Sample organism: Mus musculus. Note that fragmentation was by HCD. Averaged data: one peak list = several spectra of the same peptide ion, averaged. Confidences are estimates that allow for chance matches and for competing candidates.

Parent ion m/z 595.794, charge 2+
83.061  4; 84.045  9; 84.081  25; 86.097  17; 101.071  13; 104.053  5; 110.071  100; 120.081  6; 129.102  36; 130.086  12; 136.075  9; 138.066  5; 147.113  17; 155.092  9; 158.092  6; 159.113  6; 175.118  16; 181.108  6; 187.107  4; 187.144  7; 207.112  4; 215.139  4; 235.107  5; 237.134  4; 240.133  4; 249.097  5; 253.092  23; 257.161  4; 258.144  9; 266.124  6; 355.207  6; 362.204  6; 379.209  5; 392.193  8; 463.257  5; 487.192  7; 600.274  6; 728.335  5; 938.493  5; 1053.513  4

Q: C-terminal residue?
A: Lysine, i.e. K.

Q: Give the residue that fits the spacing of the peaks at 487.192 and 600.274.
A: The residue mass of leucine or isoleucine (L/I) is 113.084, which matches the gap of 113.082.

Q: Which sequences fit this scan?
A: HDSFIQTSQK, probability 0.99

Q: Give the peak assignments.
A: y1 at 147.113 | y3 at 362.204 | y8 at 938.493 | y9 at 1053.513 | b2 at 253.092 | b4 at 487.192 | b5 at 600.274 | b6 at 728.335 | y1-18 at 129.102 | y1-17 at 130.086 | y2-18 at 257.161 | y2-17 at 258.144 | int(SF-28) at 207.112 | int(SF) at 235.107 | Imm-Q-17 at 84.045 | Imm-K-17 at 84.081 | Imm-L/I at 86.097 | Imm-Q at 101.071 | Imm-H at 110.071 | Imm-F at 120.081

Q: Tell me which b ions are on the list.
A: b2, b4, b5 and b6.

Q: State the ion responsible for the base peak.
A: For m/z 110.071, the assignment is Imm-H: the immonium ion of histidine.